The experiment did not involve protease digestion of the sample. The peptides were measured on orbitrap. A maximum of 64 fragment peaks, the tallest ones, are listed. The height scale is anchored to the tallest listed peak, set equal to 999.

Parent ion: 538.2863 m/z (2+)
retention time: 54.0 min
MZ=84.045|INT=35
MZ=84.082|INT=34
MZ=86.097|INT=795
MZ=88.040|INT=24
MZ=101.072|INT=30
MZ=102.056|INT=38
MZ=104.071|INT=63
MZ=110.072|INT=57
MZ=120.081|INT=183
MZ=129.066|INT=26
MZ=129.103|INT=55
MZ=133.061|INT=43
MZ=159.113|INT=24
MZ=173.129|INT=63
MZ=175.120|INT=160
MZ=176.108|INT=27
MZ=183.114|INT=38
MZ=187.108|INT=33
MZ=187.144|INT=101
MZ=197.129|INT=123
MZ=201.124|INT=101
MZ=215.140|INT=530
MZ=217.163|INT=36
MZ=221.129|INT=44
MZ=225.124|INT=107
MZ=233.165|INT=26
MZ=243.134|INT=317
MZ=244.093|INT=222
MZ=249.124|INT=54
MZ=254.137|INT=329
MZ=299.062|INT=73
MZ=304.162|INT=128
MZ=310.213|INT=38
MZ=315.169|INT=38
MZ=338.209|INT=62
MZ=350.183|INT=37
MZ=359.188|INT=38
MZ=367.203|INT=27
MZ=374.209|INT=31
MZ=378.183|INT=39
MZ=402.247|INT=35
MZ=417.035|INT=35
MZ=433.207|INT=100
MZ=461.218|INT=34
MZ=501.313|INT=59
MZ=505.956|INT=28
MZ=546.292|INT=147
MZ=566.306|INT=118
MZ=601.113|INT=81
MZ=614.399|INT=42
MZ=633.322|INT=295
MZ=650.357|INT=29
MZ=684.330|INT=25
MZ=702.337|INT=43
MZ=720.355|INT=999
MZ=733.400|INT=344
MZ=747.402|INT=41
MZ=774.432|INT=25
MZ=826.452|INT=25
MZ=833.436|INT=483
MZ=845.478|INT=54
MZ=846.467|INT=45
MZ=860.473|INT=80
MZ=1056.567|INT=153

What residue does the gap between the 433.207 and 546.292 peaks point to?
Spacing 113.085 -> leucine or isoleucine (L/I), residue mass 113.084.

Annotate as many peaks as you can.
84.045 is immonium E-H2O, 86.097 is immonium L/I, 102.056 is a1, 173.129 is int(IS-CO), 175.120 is y1, 183.114 is int(IS-H2O), 201.124 is int(IS), 215.140 is a2, 225.124 is b2-H2O, 243.134 is b2, 304.162 is y2, 338.209 is b3-H2O, 433.207 is y3, 546.292 is y4, 633.322 is y5, 720.355 is y6, 833.436 is y7

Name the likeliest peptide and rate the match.
ELISSIEER
Est. probability: 99%